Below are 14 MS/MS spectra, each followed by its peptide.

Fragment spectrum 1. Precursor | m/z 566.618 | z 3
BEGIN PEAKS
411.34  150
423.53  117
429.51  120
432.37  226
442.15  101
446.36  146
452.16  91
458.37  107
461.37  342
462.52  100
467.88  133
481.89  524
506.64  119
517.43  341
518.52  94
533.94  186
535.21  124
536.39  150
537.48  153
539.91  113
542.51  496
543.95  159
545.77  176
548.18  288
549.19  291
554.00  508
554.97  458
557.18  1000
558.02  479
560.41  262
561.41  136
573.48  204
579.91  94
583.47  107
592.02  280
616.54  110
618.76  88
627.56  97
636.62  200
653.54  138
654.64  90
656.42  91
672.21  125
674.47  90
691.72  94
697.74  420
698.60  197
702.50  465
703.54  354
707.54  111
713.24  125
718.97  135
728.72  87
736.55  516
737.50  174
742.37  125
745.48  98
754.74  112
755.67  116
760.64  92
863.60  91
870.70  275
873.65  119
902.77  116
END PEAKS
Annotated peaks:
- y4+, 458.37
- y5+ +D, 573.48
- y6+ +Y, 736.55
- y13++, 707.54
- b8++, 432.37
- b9++ +V, 481.89
- b12++ +YDA, 656.42
- y6+ 13C, 737.50
Best candidate: FHPHGDTAVYDALVR
Estimated probability: 99%

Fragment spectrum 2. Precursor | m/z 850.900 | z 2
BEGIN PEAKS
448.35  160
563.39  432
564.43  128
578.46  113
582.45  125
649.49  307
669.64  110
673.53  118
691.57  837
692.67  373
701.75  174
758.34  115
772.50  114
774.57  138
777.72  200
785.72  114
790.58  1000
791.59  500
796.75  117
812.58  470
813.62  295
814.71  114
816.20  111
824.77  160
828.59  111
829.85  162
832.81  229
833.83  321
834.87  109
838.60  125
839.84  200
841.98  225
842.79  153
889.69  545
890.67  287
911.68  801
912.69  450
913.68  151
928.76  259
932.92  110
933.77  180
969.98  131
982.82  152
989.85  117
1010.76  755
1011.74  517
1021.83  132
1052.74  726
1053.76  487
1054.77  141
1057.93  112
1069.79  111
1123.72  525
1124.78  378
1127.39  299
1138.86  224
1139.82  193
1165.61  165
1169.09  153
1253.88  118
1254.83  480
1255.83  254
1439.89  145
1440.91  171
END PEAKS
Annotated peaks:
- y4+, 448.35
- y5+ +D, 563.39
- y6+ +Q, 691.57
- y7+ +V, 790.58
- y8+ +V, 889.69
- y9+ +Y, 1052.74
- y10+ +A, 1123.72
- y11+ +M, 1254.83
- y12++ +F, 701.75
- y13++ +L, 758.34
- b5+, 578.46
- b6+ +A, 649.49
- b7+ +Y, 812.58
- b8+ +V, 911.68
- b9+ +V, 1010.76
- b10+ +Q, 1138.86
- b11+ +D, 1253.88
- b13+ +GE, 1439.89
- y6-H2O+, 673.53
- p-H2O++, 841.98
- y5+ 13C, 564.43
- y6+ 13C, 692.67
- y7+ 13C, 791.59
- b7+ 13C, 813.62
- y8+ 13C, 890.67
- b8+ 13C, 912.69
- b9+ 13C, 1011.74
- y9+ 13C, 1053.76
- y10+ 13C, 1124.78
- b10+ 13C, 1139.82
- y11+ 13C, 1255.83
Best candidate: DALFMAYVVQDGESR
Estimated probability: 99%

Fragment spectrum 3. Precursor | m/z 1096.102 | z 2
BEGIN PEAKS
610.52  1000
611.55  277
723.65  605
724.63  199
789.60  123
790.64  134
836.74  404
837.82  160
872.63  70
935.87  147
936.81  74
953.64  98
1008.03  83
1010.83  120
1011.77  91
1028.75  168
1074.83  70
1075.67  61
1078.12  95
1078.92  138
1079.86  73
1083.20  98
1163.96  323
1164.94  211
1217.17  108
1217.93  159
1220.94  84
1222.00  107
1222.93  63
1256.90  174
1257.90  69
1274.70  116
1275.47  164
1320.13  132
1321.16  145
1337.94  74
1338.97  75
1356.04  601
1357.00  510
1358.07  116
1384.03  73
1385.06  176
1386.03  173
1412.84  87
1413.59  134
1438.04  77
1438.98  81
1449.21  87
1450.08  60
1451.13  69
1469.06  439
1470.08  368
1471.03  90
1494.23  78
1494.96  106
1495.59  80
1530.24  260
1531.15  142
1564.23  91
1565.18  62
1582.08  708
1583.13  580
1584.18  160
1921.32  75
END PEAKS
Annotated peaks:
- y6+, 610.52
- y7+ +I, 723.65
- y8+ +I, 836.74
- y9+ +V, 935.87
- y11+ +DL, 1163.96
- y13+ +GV, 1320.13
- y14+ +E, 1449.21
- b8+, 872.63
- b10+ +GV, 1028.75
- b12+ +DL, 1256.90
- b13+ +V, 1356.04
- b14+ +I, 1469.06
- b15+ +I, 1582.08
- b13-H2O+, 1337.94
- b13-NH3+, 1338.97
- b14-H2O+, 1451.13
- y6+ 13C, 611.55
- y7+ 13C, 724.63
- y8+ 13C, 837.82
- y9+ 13C, 936.81
- y11+ 13C, 1164.94
- b12+ 13C, 1257.90
- b13+ 13C, 1357.00
- y14+ 13C, 1450.08
- b14+ 13C, 1470.08
- b15+ 13C, 1583.13
Best candidate: DQLDSALEGVDLVIIPAGIPR
Estimated probability: 90%

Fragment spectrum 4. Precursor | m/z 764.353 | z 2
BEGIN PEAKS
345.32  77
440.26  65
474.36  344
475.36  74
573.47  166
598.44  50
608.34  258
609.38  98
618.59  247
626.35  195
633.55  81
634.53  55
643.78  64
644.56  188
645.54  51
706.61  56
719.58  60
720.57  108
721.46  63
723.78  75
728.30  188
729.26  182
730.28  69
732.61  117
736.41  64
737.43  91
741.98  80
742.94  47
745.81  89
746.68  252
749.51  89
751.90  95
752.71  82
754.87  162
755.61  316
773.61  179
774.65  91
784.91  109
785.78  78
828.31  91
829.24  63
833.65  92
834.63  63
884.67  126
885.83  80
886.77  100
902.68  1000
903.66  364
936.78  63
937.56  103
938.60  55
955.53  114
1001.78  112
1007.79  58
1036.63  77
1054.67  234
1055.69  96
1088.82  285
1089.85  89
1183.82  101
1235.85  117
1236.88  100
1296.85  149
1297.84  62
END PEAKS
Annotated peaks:
- y3+ +LGR, 345.32
- y4+ +E, 474.36
- y5+ +V, 573.47
- y6+ +A, 644.56
- y7+ +E, 773.61
- y8+ +E, 902.68
- y9+ +V, 1001.78
- y10+ +S, 1088.82
- y11+ +M(ox), 1235.85
- y11++, 618.59
- b3+ +YEM(ox), 440.26
- b5+ +SV, 626.35
- b8+ +EEA, 955.53
- b9+ +V, 1054.67
- b10+ +E, 1183.82
- b11+ +L, 1296.85
- b6-H2O+, 737.43
- b8-H2O+, 937.56
- b9-H2O+, 1036.63
- a5+, 598.44
- y8-H2O+ or b7+, 884.67
- p-H2O++, 755.61
- y4+ 13C, 475.36
- y6+ 13C, 645.54
- y7+ 13C, 774.65
- y8+ 13C, 903.66
- b9+ 13C, 1055.69
- y10+ 13C, 1089.85
- y11+ 13C, 1236.88
- b11+ 13C, 1297.84
Best candidate: YEM(ox)SVEEAVELGR
Estimated probability: 99%

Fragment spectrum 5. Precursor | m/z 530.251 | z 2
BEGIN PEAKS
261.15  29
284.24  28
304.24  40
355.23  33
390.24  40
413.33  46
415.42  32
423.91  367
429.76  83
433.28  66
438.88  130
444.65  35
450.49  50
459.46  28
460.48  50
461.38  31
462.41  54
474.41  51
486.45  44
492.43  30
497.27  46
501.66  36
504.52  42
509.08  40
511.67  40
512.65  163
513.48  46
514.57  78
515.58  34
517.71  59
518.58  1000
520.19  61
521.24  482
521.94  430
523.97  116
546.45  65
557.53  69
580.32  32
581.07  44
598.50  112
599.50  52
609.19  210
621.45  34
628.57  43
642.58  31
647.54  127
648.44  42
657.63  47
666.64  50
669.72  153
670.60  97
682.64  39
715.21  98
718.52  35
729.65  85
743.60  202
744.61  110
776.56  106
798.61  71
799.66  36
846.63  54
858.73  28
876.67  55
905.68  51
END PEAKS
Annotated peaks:
- y2+ +ER, 304.24
- y3+ +E, 433.28
- y4+ +L, 546.45
- y5+ +T, 647.54
- y6+ +E, 776.56
- y7+ +E, 905.68
- b3+ +GPE, 284.24
- b4+ +E, 413.33
- y3-H2O+, 415.42
- p-H2O++, 521.24
- y5+ 13C, 648.44
Best candidate: GPEETLEER
Estimated probability: 99%

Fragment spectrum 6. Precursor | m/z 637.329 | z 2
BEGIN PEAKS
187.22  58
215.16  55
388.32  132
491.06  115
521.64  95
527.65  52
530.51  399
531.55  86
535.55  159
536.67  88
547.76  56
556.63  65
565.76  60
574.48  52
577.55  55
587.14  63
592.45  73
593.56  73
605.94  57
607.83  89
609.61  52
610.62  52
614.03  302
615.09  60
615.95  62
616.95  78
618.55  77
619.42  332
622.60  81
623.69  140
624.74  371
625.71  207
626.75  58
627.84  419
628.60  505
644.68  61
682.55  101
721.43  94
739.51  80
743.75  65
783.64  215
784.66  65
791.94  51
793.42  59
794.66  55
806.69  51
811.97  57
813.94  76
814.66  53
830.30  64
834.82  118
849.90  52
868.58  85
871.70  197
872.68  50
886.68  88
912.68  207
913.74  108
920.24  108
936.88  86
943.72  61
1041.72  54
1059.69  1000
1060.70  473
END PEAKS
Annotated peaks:
- y4+, 388.32
- y5+ +F, 535.55
- y6+ +F, 682.55
- y7+ +T, 783.64
- y8+ +E, 912.68
- y9+ +F, 1059.69
- y9++, 530.51
- y10++ +L, 587.14
- b5+, 592.45
- b6+ +F, 739.51
- b7+ +F, 886.68
- b8+ +G, 943.72
- y9-H2O+, 1041.72
- y9-H2O++, 521.64
- b5-H2O+, 574.48
- b7-H2O+, 868.58
- p-H2O++, 628.60
- y7+ 13C, 784.66
- y8+ 13C, 913.74
- y9+ 13C, 1060.70
Best candidate: TLFETFFGPSK
Estimated probability: 99%

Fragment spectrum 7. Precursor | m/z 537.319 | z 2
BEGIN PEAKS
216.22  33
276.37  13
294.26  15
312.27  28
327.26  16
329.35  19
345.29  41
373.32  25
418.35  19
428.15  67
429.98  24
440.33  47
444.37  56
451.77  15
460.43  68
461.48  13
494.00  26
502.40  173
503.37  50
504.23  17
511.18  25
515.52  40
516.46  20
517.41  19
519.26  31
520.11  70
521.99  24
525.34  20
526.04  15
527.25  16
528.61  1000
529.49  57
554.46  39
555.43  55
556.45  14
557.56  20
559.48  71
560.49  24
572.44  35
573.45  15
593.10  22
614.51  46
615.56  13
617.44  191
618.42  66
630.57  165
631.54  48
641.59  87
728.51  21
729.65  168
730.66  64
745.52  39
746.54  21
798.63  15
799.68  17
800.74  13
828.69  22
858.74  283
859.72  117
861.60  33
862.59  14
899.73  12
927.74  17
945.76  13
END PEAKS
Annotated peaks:
- y3+ +VVR, 373.32
- y4+ +S, 460.43
- y5+ +V, 559.48
- y6+ +A, 630.57
- y7+ +V, 729.65
- y8+ +E, 858.74
- y8++, 429.98
- y9++ +K, 494.00
- b2+ +SK, 216.22
- b3+ +E, 345.29
- b4+ +V, 444.37
- b5+ +A, 515.52
- b6+ +V, 614.51
- p-H2O++, 528.61
- y4+ 13C, 461.48
- y5+ 13C, 560.49
- b6+ 13C, 615.56
- y6+ 13C, 631.54
- y7+ 13C, 730.66
- y8+ 13C, 859.72
Best candidate: SKEVAVSVVR
Estimated probability: 99%

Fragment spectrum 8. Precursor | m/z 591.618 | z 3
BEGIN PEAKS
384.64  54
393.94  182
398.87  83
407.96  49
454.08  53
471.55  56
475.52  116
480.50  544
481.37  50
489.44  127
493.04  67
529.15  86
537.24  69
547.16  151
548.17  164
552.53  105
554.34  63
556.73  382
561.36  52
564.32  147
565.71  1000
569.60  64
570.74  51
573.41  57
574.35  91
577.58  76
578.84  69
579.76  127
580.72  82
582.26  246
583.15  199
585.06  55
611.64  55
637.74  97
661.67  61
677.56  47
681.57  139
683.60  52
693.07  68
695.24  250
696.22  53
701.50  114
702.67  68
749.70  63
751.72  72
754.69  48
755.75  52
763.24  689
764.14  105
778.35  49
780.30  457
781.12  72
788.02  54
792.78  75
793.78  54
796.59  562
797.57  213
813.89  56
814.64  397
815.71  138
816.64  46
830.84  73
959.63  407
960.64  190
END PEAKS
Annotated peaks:
- y4+, 552.53
- y5+ +E, 681.57
- y6+ +D, 796.59
- y7+ +Y, 959.63
- y7++, 480.50
- y12++, 763.24
- b6+, 701.50
- b7+ +I, 814.64
- b7++, 407.96
- b8++ +Y, 489.44
- b9++ +D, 547.16
- b10++ +E, 611.64
- b11++ +Y, 693.07
- b12++ +I, 749.70
- y6++ or b7-H2O++, 398.87
- b6+ 13C, 702.67
- y6+ 13C, 797.57
- b7+ 13C, 815.71
- y7+ 13C, 960.64
Best candidate: TFVHESIYDEYIEK
Estimated probability: 99%

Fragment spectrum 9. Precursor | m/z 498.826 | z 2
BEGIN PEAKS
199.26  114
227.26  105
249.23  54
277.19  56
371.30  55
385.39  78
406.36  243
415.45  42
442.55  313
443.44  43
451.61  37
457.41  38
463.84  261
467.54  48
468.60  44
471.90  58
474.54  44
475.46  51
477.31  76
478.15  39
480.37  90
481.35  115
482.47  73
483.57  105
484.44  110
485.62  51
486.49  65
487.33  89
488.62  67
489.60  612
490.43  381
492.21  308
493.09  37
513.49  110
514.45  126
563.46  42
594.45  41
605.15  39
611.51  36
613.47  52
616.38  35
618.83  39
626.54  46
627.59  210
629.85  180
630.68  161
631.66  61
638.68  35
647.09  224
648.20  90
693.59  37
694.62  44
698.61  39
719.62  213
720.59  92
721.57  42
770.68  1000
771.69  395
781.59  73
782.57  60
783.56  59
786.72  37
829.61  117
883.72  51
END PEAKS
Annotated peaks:
- y5+, 513.49
- y6+ +L, 626.54
- y8+ +GS, 770.68
- y9+ +I, 883.72
- y9++, 442.55
- b2+ +II, 227.26
- b4+ +GS, 371.30
- b5+ +L, 484.44
- b6-H2O+, 563.46
- a2+, 199.26
- p-H2O++, 489.60
- y8+ 13C, 771.69
Best candidate: IIGSLPVVAK
Estimated probability: 85%

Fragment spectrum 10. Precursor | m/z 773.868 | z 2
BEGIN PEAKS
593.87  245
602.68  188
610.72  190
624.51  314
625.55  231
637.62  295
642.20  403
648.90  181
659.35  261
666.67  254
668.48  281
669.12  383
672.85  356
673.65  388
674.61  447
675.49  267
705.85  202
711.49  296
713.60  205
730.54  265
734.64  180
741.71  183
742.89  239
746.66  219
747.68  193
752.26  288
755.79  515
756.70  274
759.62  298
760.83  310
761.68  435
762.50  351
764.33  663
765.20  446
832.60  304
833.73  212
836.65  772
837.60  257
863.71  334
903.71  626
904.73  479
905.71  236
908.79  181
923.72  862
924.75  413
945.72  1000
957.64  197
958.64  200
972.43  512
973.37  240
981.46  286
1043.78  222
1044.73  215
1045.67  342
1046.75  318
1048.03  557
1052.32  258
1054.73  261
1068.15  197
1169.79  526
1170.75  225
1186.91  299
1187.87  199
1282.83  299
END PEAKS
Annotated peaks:
- y7+, 836.65
- y8+ +S, 923.72
- y9+ +M, 1054.73
- y10+ +D, 1169.79
- y11+ +I, 1282.83
- y11++, 642.20
- b5+, 624.51
- b6+ +S, 711.49
- y7+ 13C, 837.60
- y8+ 13C, 924.75
- y10+ 13C, 1170.75
Best candidate: TYIDMSPFM(ox)LANK
Estimated probability: 90%

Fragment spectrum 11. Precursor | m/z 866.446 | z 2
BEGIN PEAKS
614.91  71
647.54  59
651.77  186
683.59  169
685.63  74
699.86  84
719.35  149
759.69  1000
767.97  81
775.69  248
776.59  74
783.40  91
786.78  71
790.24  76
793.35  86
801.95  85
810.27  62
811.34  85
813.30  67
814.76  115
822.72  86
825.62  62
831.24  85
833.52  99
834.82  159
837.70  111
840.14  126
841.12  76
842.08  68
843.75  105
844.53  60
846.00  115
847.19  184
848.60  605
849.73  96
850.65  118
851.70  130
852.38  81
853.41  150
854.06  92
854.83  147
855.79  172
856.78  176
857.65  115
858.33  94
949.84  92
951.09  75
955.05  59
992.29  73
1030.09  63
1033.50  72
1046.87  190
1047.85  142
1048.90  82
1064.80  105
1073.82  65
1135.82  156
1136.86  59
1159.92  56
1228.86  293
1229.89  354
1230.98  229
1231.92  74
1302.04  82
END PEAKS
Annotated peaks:
- y15++, 759.69
- b8+, 783.40
- b10+ +YS, 1033.50
Best candidate: LTPEGVADYSPALSPSK
Estimated probability: 90%

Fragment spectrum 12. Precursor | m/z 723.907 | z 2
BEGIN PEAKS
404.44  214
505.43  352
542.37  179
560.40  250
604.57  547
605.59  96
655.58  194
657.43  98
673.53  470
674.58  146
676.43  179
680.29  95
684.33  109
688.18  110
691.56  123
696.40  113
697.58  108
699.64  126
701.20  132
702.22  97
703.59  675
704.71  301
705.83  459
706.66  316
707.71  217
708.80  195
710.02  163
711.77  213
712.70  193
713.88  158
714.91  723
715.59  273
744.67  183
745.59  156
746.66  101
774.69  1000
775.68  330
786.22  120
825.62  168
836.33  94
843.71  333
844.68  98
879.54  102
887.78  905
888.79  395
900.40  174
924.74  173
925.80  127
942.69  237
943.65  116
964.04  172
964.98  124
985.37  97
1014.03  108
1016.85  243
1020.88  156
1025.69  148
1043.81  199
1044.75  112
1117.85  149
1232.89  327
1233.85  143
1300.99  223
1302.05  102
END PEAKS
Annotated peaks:
- y4+, 404.44
- y5+ +T, 505.43
- y6+ +V, 604.57
- y7+ +V, 703.59
- y8+ +A, 774.69
- y9+ +I, 887.78
- y10+ +E, 1016.85
- y11+ +T, 1117.85
- y12+ +D, 1232.89
- b5+, 560.40
- b6+ +I, 673.53
- b7+ +A, 744.67
- b8+ +V, 843.71
- b9+ +V, 942.69
- b10+ +T, 1043.81
- b13+ +SAV, 1300.99
- b5-H2O+, 542.37
- b6-H2O+, 655.58
- b8-H2O+, 825.62
- b9-H2O+, 924.74
- b10-H2O+, 1025.69
- p-H2O++, 714.91
- y6+ 13C, 605.59
- b6+ 13C, 674.58
- y7+ 13C, 704.71
- y8+ 13C, 775.68
- b8+ 13C, 844.68
- y9+ 13C, 888.79
- b9-H2O+ 13C, 925.80
- b9+ 13C, 943.65
- b10+ 13C, 1044.75
- y12+ 13C, 1233.85
- b13+ 13C, 1302.05
Best candidate: LTDTEIAVVTSAVK
Estimated probability: 99%

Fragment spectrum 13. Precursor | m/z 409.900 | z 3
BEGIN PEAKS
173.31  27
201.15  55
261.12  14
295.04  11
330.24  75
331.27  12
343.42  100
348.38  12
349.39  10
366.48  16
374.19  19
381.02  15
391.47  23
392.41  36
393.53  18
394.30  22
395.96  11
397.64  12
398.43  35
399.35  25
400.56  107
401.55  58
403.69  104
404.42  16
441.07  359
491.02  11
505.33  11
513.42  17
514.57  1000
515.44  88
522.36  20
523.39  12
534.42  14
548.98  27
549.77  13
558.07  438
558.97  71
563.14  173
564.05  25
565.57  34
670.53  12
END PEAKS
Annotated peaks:
- y7++, 392.41
- y8++ +P, 441.07
- y9++ +F, 514.57
- y9+++, 343.42
- y10++ +S, 558.07
- b2+ +LS, 201.15
- y10-H2O++, 548.98
- b3-H2O+, 330.24
Best candidate: LSFPLSLSHAR
Estimated probability: 90%

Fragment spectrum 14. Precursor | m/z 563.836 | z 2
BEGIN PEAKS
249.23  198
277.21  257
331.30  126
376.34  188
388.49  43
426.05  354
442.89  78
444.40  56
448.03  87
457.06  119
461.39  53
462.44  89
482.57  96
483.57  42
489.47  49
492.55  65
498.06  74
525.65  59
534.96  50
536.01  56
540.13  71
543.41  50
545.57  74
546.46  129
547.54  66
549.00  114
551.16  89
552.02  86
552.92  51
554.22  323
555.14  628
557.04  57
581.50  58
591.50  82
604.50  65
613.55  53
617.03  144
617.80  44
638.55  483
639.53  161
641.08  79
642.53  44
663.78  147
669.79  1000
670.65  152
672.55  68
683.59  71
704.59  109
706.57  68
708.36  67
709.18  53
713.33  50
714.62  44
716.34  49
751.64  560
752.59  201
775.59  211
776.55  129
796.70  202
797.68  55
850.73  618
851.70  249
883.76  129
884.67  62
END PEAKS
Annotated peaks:
- y3+ +SPK, 331.30
- y4+ +I, 444.40
- y5+ +H, 581.50
- y6+ +G, 638.55
- y7+ +L, 751.64
- y8+ +V, 850.73
- y8++, 426.05
- y9++ +L, 482.57
- b2+ +YL, 277.21
- b3+ +V, 376.34
- b4+ +L, 489.47
- b5+ +G, 546.46
- b6+ +H, 683.59
- b7+ +I, 796.70
- b8+ +S, 883.76
- a2+, 249.23
- a4+, 461.39
- p-H2O++, 555.14
- y6+ 13C, 639.53
- y7+ 13C, 752.59
- b7+ 13C, 797.68
- y8+ 13C, 851.70
- b8+ 13C, 884.67
Best candidate: YLVLGHISPK
Estimated probability: 99%

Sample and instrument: This sample is of Selaginella moellendorffii origin. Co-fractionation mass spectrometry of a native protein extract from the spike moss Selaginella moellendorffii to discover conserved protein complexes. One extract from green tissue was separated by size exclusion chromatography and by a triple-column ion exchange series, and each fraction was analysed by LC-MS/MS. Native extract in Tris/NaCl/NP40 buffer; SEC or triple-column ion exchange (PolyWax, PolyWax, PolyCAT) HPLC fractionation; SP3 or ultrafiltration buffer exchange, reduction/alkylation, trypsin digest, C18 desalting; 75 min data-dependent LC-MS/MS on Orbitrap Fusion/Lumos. Enzyme used for proteolysis: trypsin. Note that the instrument was Orbitrap Fusion Lumos. Fragment m/z values are accurate only to about 0.5.